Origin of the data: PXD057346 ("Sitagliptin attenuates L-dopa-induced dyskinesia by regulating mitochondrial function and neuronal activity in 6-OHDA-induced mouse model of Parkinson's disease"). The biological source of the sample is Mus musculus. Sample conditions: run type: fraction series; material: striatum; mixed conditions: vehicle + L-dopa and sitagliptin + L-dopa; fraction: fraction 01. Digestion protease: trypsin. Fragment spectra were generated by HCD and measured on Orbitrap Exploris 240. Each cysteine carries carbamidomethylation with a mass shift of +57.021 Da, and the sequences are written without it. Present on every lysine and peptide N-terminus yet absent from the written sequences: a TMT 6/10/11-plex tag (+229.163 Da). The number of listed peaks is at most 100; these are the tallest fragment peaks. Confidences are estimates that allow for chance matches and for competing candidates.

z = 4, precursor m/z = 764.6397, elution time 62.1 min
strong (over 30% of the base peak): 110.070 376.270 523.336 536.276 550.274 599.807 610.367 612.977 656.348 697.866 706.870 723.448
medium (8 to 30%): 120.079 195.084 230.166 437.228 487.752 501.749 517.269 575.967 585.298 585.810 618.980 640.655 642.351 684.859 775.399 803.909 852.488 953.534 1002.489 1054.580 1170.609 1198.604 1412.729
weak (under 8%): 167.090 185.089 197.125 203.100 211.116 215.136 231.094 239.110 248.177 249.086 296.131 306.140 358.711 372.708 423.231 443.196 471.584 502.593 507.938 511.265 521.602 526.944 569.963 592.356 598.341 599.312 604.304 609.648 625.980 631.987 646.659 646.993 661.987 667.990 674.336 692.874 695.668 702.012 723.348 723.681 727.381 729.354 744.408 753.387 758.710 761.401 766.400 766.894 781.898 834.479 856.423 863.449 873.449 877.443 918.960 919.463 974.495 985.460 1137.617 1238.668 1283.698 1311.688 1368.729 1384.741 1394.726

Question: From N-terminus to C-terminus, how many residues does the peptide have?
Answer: Number of residues: 23.

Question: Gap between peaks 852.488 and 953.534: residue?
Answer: Gap of 101.046 observed, consistent with residue mass 101.048 for threonine (T).

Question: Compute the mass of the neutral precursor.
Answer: 3054.530 Da, which is the difference m/z − 1.00728 multiplied by 4.

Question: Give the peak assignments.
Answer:
y1 376.270
y2 523.336
y3 610.367
y4 723.448
y5 852.488
y6 953.534
y7 1054.580
b5 744.408
b5++ 372.708
b6 873.449
b6++ 437.228
b7 1002.489
b7++ 501.749
b8++ 550.274
b9 1198.604
b9++ 599.807
b10 1311.688
b10++ 656.348
b11 1412.729
b11++ 706.870
b12++ 775.399
b12+++ 517.269
b13++ 803.909
b13+++ 536.276
b14++ 877.443
b14+++ 585.298
b15+++ 618.980
b16+++ 667.990
y3-H2O 592.356
y5-H2O 834.479
y8-CH4SO 1137.617
y9-CH4SO 1238.668
b4-NH3 598.341
b5-NH3 727.381
b6-NH3 856.423
b7-NH3 985.460
b11-H2O 1394.726
b11-H2O++ 697.866
b12-H2O++ 766.400
b12-NH3++ 766.894
b15-H2O++ 918.960
a7 974.495
a9 1170.609
a10 1283.698
a11 1384.741
internal HG-CO 167.090
internal TT-H2O 185.089
internal HG 195.084
internal PV 197.125
internal TT 203.100
internal TH-CO 211.116
internal IT 215.136
internal TE 231.094
internal TH 239.110
internal TM[Oxidation] 249.086
internal THG 296.131
internal GFT 306.140
internal THGF 443.196
immonium H 110.070
immonium F 120.079
tag ion 230.166
b15-H2O++ iso1 919.463

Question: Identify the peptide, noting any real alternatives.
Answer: GRTAEEEPVITHGFTM[Oxidation]TTEISFK
How sure: confident
Competing matches: n/a

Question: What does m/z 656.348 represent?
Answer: What appears at m/z 656.348 is b10++, namely the first 10 residues (GRTAEEEPVI), charge 2+.

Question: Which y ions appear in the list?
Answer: y1, y2, y3, y4, y5, y6 and y7.

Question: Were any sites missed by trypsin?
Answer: Cleavage was missed after R2, for a total of 1.

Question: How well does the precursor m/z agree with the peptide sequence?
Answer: Taking 764.6507 as the calculated m/z, the error equals -14.4 ppm.